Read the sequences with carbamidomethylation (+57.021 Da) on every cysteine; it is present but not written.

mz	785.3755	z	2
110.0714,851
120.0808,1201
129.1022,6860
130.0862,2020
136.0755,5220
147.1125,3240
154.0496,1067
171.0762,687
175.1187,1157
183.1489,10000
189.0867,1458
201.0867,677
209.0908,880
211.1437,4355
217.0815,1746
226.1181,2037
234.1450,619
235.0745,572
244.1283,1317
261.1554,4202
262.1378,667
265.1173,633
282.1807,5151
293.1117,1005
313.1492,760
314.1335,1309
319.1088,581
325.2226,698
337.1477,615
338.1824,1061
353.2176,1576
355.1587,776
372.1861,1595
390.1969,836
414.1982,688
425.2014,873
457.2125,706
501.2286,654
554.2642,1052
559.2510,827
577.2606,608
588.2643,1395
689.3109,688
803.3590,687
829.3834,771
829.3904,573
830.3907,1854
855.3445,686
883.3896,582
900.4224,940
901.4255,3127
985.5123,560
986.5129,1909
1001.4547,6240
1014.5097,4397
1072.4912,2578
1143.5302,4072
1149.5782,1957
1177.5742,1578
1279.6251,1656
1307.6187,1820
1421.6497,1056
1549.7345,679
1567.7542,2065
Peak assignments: 147.1125 (y1+); 262.1378 (y2+); 425.2014 (y3+); 588.2643 (y4+); 689.3109 (y5+); 803.3590 (y6+); 1001.4547 (y8+); 501.2286 (y8++); 1072.4912 (y9+); 1143.5302 (y10+); 217.0815 (b2+); 314.1335 (b3+); 129.1022 (y1-H2O+); 130.0862 (y1-NH3+); 244.1283 (y2-H2O+); 189.0867 (a2+); 282.1807 (internal PIA); 313.1492 (internal PTN); 353.2176 (internal PIAA); 414.1982 (internal PTNT); 577.2606 (internal PTNTY); 136.0755 (imm(Y))
Shortlist:
1) SEPIAAPTNTYYDK - 99%
Intensity explained: 43%
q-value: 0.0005
Measured neutral mass: 1568.736 Da
Cleavage: one end was not made by the enzyme

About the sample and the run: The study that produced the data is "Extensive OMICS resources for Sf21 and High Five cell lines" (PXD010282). Species listed for the study: Spodoptera frugiperda and Trichoplusia ni. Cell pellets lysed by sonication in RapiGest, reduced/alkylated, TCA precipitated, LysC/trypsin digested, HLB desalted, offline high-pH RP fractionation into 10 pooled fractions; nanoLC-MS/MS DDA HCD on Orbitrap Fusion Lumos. Conditions of this sample: strain: Sf21; material: cells; extract: tryptic peptides, high pH reversed-phase prefractionated; method: MaxQuant Andromeda peak list, HCD FTMS. Enzyme used for proteolysis: trypsin. Charge deconvolution was applied to those fragments whose charge was readable.